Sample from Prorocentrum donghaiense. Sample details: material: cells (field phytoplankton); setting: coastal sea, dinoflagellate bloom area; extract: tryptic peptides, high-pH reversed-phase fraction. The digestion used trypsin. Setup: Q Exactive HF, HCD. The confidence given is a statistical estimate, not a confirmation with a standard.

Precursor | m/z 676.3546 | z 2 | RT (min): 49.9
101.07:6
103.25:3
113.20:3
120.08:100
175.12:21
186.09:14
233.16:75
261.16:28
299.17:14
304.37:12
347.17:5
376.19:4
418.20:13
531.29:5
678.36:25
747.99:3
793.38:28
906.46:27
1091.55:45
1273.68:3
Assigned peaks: {"y1 +R": 175.12, "y3 +GD": 347.17, "y4 +A": 418.20, "y5 +L": 531.29, "y6 +F": 678.36, "y7 +D": 793.38, "y8 +L": 906.46, "y10 +GQ": 1091.55, "b2 +FL": 261.16, "a2": 233.16, "internal-GQ": 186.09, "internal-LGQ": 299.17, "internal-LDF": 376.19, "imm(Q)": 101.07, "imm(F)": 120.08}
Call: FLGQLDFLAGDR
Estimated confidence: very strong, 99%
PTMs: none; Precursor mass error: +1.1 ppm; Matched intensity: 94%; Backbone bonds with an ion: 8 of 11; Order not fixed by the main ion series: F1-L2, G3-Q4, G10-D11